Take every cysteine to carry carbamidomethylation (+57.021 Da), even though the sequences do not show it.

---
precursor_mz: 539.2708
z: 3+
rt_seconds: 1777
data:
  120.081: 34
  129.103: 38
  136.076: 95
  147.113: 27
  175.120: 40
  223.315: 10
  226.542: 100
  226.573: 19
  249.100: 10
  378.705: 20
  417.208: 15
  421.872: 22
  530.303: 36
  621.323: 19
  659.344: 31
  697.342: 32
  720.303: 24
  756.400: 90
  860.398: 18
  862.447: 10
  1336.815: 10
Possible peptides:
1. VAQHFNYPENQIR 90%
Calculated mass: 1614.7903 Da | Precursor error: +0.2 ppm | Backbone bonds with an ion: 5 of 12 | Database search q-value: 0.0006 | Source protein: ubiquitinyl hydrolase 1 (FOMPIDRAFT_1021193, S8G7M1) | Location: 613-625 | Neutral mass: 1614.791 Da | Stretches of unproven order: V1-N6, N10-I12
Assignments:
- y1, 175.120
- y4, 530.303
- y5, 659.344
- y6, 756.400
- y6++, 378.705
- b6, 697.342
- b7, 860.398
- Imm-F, 120.081
- Imm-Y, 136.076

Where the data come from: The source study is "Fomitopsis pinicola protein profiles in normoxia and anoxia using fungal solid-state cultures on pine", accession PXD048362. Sample species: Fomitopsis pinicola. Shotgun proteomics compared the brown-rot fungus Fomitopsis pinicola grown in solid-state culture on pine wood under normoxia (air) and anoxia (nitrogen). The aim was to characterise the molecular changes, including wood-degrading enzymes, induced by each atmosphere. The protease here was trypsin. Data acquired on Orbitrap Exploris 480.